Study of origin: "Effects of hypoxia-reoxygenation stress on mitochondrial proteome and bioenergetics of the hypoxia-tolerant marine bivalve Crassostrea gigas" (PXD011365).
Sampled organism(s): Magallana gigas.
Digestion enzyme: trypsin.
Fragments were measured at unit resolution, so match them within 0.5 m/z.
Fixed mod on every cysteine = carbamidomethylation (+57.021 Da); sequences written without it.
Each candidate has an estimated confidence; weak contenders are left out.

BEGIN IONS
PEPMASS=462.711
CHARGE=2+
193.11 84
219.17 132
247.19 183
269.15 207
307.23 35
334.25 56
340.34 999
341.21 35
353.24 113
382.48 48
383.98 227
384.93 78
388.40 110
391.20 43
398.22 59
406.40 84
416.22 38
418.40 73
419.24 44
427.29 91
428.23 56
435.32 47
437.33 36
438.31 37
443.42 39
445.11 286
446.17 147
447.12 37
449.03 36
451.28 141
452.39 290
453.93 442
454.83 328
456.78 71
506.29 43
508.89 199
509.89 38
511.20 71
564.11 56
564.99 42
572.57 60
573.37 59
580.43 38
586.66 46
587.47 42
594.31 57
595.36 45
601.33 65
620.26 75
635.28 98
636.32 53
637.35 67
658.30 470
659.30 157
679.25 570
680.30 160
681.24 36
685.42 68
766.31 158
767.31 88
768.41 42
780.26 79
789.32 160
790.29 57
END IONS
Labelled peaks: 635.28: y5; 766.31: y6 +M; 383.98: y6++; 427.29: y7++ +S; 453.93: p-H2O++; 636.32: y5 isotope; 767.31: y6 isotope
Sequences that fit:
  ASMEDFPK (prob. 90%)
Formula: C40H61N9O14S | Calculated mass: 923.4059 Da | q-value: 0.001 | Observed mass: 923.407 Da